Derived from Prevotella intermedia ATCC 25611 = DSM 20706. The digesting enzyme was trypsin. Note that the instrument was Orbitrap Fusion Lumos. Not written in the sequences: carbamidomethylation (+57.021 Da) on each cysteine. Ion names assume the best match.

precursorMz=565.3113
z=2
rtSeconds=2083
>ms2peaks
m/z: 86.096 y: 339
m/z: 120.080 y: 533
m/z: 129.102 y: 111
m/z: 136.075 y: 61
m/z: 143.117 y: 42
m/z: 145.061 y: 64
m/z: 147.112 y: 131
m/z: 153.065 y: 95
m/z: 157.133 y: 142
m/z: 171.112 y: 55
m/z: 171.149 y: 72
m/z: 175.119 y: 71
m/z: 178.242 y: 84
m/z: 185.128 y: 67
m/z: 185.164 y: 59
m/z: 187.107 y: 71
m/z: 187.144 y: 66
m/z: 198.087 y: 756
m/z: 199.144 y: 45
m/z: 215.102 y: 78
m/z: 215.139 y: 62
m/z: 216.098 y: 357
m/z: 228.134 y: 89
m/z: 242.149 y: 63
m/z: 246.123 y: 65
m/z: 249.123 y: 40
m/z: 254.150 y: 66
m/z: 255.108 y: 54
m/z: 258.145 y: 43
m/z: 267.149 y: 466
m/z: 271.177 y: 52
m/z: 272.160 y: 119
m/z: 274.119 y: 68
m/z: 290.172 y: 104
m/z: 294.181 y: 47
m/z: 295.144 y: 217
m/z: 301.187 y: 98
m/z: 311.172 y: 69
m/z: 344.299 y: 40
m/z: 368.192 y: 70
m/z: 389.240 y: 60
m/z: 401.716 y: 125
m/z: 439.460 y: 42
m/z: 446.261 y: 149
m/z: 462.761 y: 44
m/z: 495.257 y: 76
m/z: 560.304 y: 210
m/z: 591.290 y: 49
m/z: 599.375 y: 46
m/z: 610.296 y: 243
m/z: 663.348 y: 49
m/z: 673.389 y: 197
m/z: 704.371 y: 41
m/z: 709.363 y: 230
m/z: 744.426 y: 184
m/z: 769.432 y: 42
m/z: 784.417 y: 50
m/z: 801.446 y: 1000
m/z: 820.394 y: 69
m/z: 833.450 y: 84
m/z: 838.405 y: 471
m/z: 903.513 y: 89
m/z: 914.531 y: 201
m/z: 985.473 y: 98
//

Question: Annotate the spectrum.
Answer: 86.096 is Imm-L/I, 129.102 is y1-H2O, 143.117 is internal LG-CO, 145.061 is b2, 147.112 is y1, 157.133 is internal AL-CO, 171.112 is internal LG, 185.128 is internal AL, 198.087 is b3-H2O, 216.098 is b3, 228.134 is internal LN, 242.149 is internal ALG, 272.160 is y2-H2O, 290.172 is y2, 311.172 is b4-H2O, 368.192 is b5-H2O, 389.240 is y3, 446.261 is y4, 560.304 is y5, 673.389 is y6, 744.426 is y7, 784.417 is y8-NH3, 801.446 is y8, 914.531 is y9

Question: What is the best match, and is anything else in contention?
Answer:
1. GSALGALNGVE(+14.02)K, 90%

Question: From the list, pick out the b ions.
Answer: b2 and b3.

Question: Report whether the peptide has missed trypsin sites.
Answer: The peptide contains none.

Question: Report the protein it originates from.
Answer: Elongation factor Tu (tuf, A0A2G9IHV0), residues 174 to 185.

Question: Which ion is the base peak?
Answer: The signal at m/z 801.446 corresponds to y8, namely the last 8 residues (GALNGVEK), charge 1+.